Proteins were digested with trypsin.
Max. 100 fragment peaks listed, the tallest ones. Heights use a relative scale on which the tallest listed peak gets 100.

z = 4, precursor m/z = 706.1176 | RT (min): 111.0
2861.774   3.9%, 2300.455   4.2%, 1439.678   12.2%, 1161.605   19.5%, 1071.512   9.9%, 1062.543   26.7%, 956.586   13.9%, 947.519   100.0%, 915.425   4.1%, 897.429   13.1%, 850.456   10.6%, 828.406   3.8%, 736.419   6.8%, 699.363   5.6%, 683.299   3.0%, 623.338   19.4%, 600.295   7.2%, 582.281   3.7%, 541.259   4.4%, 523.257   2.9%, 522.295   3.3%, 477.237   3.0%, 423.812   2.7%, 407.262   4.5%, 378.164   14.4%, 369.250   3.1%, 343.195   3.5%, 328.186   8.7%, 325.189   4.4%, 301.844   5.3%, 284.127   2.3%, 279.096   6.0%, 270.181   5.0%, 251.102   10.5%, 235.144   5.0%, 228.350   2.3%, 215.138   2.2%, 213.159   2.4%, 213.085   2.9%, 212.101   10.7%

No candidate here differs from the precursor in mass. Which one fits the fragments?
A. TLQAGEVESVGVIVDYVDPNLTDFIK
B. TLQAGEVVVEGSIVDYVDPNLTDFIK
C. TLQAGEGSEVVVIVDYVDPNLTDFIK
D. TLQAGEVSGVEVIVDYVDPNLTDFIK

Answer: A

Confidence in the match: 99%
Interpreted peaks:
int(PN) 212.10
int(DP) 213.09
int(VI) 213.16
b2 215.14
int(DY-CO) 251.10
int(GVI) 270.18
int(DY) 279.10
b3-H2O 325.19
int(IVD) 328.19
b3 343.20
int(VGVI) 369.25
int(VDY) 378.16
y3 407.26
y4 522.30
y9-NH3 2+ 523.26
int(PNLTD) 541.26
b6-H2O 582.28
b6 600.30
y5 623.34
b7 699.36
y6 736.42
b8 828.41
y7 850.46
b9-H2O 897.43
b9 915.43
y8 947.52
y9 1062.54
b11 1071.51
y10 1161.61
y12 1439.68